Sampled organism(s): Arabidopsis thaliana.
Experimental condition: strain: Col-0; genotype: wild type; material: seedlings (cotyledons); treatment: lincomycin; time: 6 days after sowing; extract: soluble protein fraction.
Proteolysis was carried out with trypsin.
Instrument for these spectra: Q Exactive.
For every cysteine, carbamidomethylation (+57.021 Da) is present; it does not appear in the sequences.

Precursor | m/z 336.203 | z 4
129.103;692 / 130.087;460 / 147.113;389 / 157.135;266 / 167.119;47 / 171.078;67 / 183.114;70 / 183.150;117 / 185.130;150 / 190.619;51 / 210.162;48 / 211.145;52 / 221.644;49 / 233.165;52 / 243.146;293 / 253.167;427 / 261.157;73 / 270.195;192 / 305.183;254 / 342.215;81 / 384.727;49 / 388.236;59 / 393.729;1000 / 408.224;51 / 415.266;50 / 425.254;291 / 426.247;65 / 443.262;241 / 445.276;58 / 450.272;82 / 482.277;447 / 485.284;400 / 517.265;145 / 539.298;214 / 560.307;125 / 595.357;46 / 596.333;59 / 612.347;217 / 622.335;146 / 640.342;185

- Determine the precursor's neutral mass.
  It comes to 1340.783 Da, via (m/z − 1.00728) × 4.

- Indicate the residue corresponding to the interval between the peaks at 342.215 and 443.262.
  It works out to 101.047, which fits threonine (T) (residue mass 101.048).

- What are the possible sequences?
  KVNTLIRPDGTK
Estimated confidence: 0.99

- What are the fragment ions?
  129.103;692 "y1-H2O" / 130.087;460 "y1-NH3" / 147.113;389 "y1" / 157.135;266 "?" / 167.119;47 "?" / 171.078;67 "?" / 183.114;70 "?" / 183.150;117 "?" / 185.130;150 "?" / 190.619;51 "?" / 210.162;48 "b2-H2O" / 211.145;52 "b2-NH3" / 221.644;49 "?" / 233.165;52 "?" / 243.146;293 "?" / 253.167;427 "?" / 261.157;73 "?" / 270.195;192 "int. IR" / 305.183;254 "y3" / 342.215;81 "b3" / 384.727;49 "y7-H2O++" / 388.236;59 "?" / 393.729;1000 "y7++" / 408.224;51 "?" / 415.266;50 "a4" / 425.254;291 "b4-H2O" / 426.247;65 "?" / 443.262;241 "b4" / 445.276;58 "?" / 450.272;82 "y8++" / 482.277;447 "int. IRPD" / 485.284;400 "?" / 517.265;145 "y5" / 539.298;214 "?" / 560.307;125 "?" / 595.357;46 "?" / 596.333;59 "?" / 612.347;217 "?" / 622.335;146 "?" / 640.342;185 "?"

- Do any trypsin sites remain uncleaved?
  Missed sites: 1, after K1.

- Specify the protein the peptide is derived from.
  Large ribosomal subunit protein uL23z (RPL23AA, Q8LD46), residues 121 to 132 (shared; other genes: 4).

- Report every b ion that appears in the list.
  b3 and b4.